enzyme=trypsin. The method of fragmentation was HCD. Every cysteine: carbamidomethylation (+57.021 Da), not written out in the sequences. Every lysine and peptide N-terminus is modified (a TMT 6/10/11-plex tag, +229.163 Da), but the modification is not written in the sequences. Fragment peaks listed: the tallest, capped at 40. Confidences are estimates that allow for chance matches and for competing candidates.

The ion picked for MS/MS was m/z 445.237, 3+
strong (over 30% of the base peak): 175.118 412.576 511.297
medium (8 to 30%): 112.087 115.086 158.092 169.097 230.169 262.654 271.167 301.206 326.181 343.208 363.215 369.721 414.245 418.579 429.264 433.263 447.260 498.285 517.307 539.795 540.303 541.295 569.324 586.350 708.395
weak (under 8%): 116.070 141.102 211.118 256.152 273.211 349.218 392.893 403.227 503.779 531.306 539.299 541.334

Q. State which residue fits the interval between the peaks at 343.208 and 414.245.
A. It works out to 71.037, which fits alanine (A) (residue mass 71.037).

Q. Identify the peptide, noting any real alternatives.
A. AQS(+79.97)ARPAPAR (prob. 0.99)

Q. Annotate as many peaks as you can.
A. 112.087: imm. R-NH3, 141.102: internal-PA-CO, 158.092: y1-NH3, 169.097: internal-PA, 175.118: y1, 230.169: whole tag, 256.152: y5++, 273.211: a1, 301.206: b1, 326.181: y3-NH3, 343.208: y3, 363.215: b5-H3PO4++, 369.721: y7++, 412.576: parent-H3PO4+++, 414.245: y4, 429.264: b2, 447.260: b7-H3PO4++, 498.285: b3-H3PO4, 511.297: y5, 531.306: b9-H3PO4++, 569.324: b4-H3PO4

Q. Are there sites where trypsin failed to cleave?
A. No, none.

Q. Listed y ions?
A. y1, y3, y4, y5 and y7.

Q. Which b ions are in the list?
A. b1 and b2.